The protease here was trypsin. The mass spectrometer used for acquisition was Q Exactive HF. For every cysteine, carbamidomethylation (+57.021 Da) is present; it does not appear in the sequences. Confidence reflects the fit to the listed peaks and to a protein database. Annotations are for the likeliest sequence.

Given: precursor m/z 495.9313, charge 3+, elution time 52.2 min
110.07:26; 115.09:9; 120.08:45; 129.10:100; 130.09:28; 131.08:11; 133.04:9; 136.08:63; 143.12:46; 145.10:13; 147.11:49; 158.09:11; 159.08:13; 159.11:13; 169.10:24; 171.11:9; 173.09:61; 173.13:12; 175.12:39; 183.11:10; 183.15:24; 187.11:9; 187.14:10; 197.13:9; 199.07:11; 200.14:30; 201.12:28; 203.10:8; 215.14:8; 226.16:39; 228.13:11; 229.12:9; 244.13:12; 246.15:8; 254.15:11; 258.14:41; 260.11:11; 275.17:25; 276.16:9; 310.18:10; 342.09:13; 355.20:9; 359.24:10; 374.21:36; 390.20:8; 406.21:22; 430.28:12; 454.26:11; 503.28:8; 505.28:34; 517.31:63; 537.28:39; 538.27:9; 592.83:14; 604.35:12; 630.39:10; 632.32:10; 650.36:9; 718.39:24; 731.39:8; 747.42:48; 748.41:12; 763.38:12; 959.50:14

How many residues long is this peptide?
13 residues.

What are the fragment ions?
147.11,y1 +K
275.17,y2 +Q
390.20,y3 +D
503.28,y4 +L
632.32,y5 +E
731.39,y6 +V
959.50,y8 +EV
592.83,y10++ +PK
187.11,b2 +VS
129.10,y1-H2O
130.09,y1-NH3
258.14,y2-NH3
169.10,b2-H2O
159.11,a2

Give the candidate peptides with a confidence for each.
VSDPKEVVELDQK, near certain

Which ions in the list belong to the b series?
b2.

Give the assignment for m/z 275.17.
The m/z 275.17 peak is y2, meaning the last 2 residues (QK), charge 1+.

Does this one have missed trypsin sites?
1 skipped, after K5.

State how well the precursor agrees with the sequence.
Using the theoretical m/z of 495.9314, one obtains an error of -0.1 ppm.